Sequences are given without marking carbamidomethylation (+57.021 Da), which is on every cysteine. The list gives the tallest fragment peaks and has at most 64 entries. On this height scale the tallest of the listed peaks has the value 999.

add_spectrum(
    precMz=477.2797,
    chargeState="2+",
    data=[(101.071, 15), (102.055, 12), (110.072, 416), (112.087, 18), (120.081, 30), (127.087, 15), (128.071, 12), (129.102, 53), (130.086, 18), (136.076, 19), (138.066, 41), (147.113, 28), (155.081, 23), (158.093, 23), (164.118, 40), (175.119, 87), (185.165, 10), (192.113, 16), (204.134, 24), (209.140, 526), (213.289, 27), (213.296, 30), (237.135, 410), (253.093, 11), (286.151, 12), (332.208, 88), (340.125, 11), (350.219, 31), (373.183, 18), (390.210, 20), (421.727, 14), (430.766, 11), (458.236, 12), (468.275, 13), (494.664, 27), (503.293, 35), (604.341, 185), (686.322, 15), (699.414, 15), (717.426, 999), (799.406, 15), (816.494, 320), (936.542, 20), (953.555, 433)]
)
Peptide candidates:
- HVITLSQR (0.99)
PTMs: none
Calculated monoisotopic mass: 952.5454 Da
Precursor error: -0.6 ppm
Matched intensity: 87%
Bond coverage: 6 of 7
Protein's organism: Homo sapiens
Precursor neutral mass: 952.545 Da
Peak assignments: 101.071 (Q immonium), 110.072 (H immonium), 112.087 (R-NH3 immonium), 158.093 (y1-NH3), 175.119 (y1), 209.140 (a2), 237.135 (b2), 286.151 (y2-NH3), 332.208 (b3-H2O), 350.219 (b3), 373.183 (y3-NH3), 390.210 (y3), 468.275 (prec-H2O 2+), 503.293 (y4), 604.341 (y5), 699.414 (y6-H2O), 717.426 (y6), 816.494 (y7), 953.555 (prec)

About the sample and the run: Organism(s): Homo sapiens. Digestion protease: trypsin. The measurements were made on Q Exactive HF. Fragment peaks have been charge-reduced to 1+ wherever their charge could be determined.